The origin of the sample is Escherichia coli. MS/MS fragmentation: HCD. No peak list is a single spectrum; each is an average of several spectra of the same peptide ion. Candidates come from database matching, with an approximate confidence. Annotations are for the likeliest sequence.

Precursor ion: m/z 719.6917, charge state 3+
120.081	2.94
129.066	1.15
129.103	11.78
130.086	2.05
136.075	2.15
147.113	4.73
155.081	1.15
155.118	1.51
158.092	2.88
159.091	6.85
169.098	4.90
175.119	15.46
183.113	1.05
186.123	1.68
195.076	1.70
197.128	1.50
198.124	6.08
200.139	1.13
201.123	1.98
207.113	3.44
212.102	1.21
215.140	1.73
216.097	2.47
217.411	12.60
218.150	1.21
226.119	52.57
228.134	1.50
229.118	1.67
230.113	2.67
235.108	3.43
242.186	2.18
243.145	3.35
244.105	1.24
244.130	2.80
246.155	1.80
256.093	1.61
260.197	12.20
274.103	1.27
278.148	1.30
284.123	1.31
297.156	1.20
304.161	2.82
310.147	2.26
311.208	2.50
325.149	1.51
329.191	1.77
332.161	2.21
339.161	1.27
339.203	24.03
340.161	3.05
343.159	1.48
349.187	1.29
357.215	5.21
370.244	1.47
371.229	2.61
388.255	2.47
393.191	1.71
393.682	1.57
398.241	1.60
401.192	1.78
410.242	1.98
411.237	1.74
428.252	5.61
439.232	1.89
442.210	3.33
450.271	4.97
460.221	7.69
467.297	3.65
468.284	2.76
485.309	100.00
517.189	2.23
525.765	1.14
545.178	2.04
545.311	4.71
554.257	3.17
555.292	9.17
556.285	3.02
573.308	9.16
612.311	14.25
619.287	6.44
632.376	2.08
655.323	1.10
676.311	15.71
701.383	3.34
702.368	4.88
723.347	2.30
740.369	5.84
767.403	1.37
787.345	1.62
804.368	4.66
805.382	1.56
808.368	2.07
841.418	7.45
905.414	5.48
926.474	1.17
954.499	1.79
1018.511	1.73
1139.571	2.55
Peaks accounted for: y1-NH3+ at 158.092, y1+ at 175.119, a2+ at 201.123, b2+ at 229.118, y2+ at 246.155, internal DSA-H2O at 256.093, internal DSA at 274.103, y5-CH4SO++ at 278.148, internal GPE at 284.123, internal APQ at 297.156, y5++ at 310.147, y3-CH4SO+ at 329.191, b3-H2O+ at 339.203, internal PQN at 340.161, b3+ at 357.215, y3+ at 393.191, y7-H2O++ at 393.682, b4-H2O+ at 410.242, b4+ at 428.252, internal PQNV at 439.232, b10-H2O++ at 525.765, internal PQNVD at 554.257, y5-CH4SO+ at 555.292, y6-CH4SO+ at 612.311, y5+ at 619.287, y6+ at 676.311, y7-CH4SO+ at 740.369, b7+ at 767.403, y7-NH3+ at 787.345, y7+ at 804.368, y7+ isotope at 805.382, y15-NH3++ at 808.368, y8-CH4SO+ at 841.418, y8+ at 905.414, y9-CH4SO+ at 954.499, y9+ at 1018.511, b11+ at 1139.571
Best candidate: IDKAPQNVDSALTQGPEM[Oxidation]AR (very high, 99%)
Molecular formula: C89H149N27O33S
Calculated monoisotopic mass: 2156.0532 Da
Share of listed intensity explained: 33%
Protein: Soluble lytic murein transglycosylase (slt, P0AGC3)
Protein positions: 395-414
Species: Escherichia coli